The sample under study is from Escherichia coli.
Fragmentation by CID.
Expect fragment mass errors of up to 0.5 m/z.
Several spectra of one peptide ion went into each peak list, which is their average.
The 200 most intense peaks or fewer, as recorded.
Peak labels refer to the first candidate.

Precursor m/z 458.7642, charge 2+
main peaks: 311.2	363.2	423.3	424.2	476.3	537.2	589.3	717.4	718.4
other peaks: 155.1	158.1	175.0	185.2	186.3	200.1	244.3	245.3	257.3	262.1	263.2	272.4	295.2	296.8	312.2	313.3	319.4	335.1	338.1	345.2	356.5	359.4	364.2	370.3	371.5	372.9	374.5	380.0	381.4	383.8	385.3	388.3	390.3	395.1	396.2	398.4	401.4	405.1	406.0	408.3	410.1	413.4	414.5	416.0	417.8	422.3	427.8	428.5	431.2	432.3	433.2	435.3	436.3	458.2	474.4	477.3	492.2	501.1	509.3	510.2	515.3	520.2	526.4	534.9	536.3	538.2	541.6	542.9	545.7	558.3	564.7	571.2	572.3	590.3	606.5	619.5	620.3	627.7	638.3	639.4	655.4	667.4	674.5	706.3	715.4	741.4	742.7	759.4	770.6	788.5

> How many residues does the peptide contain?
8 residues in total.

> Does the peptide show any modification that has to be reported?
Negative.

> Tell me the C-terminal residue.
That is arginine (R).

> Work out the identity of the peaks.
175.0 y1 +R
262.1 y2 +S
363.2 y3 +T
476.3 y4 +I
589.3 y5 +L
717.4 y6 +Q
788.5 y7 +A
200.1 b2 +QA
345.2 y3-H2O
572.3 y5-NH3
311.2 b3-NH3
423.3 b4-H2O
424.2 b4-NH3
536.3 b5-H2O
638.3 b6-NH3
364.2 y3 isotope
477.3 y4 isotope
590.3 y5 isotope
639.4 b6-NH3 isotope
718.4 y6 isotope

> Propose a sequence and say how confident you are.
QAQLITSR
Assignment confidence: very strong

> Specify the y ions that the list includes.
y1, y2, y3, y4, y5, y6 and y7.

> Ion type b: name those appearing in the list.
b2.

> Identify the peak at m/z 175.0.
m/z 175.0 is assigned as y1, that is, the last residue (R), charge 1+.

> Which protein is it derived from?
L-cystine transport system permease protein TcyL (tcyL, P0AFT2), residues 174 to 181.